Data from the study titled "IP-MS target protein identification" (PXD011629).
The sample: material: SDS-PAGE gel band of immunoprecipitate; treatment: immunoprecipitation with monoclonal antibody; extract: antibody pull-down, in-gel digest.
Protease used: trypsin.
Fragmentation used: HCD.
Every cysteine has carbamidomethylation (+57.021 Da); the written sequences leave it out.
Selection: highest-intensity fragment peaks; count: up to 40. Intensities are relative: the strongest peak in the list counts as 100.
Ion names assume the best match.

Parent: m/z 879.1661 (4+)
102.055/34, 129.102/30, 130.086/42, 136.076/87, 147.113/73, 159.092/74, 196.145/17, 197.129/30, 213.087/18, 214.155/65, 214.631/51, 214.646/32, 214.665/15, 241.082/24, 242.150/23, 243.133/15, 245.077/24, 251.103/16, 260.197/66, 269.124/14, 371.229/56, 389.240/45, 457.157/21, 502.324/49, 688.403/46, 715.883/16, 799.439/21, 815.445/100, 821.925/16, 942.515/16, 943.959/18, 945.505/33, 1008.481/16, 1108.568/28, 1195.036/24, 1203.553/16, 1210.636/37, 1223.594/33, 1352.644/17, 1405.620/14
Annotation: 102.055 -> E immonium, 129.102 -> y1-H2O, 130.086 -> y1-NH3, 136.076 -> Y immonium, 147.113 -> y1, 159.092 -> W immonium, 197.129 -> internal PV, 213.087 -> internal PD, 214.155 -> a2, 242.150 -> b2, 243.133 -> internal LE, 245.077 -> internal DE, 260.197 -> y2, 371.229 -> y3-H2O, 389.240 -> y3, 457.157 -> internal PDED, 502.324 -> y4, 688.403 -> y5, 715.883 -> b13-NH3^2, 799.439 -> y6-NH3, 821.925 -> b15-NH3^2, 943.959 -> b17-NH3^2, 945.505 -> y7, 1008.481 -> b18-NH3^2, 1108.568 -> y8, 1195.036 -> b21-NH3^2, 1203.553 -> b21^2, 1223.594 -> y9, 1352.644 -> y10
Interpretation: QLPVAHRPSVFQSPDEDEEEDYEQWLEIK
Probability: 90%
Mods: none
Calculated mass: 3512.6372 Da
Error: -0.5 ppm
Bonds covered: 10 of 28
Taxon: Homo sapiens
Measured neutral mass: 3512.635 Da
Order not shown by the fragments: Q1-L2, P3-E19, E23-Q24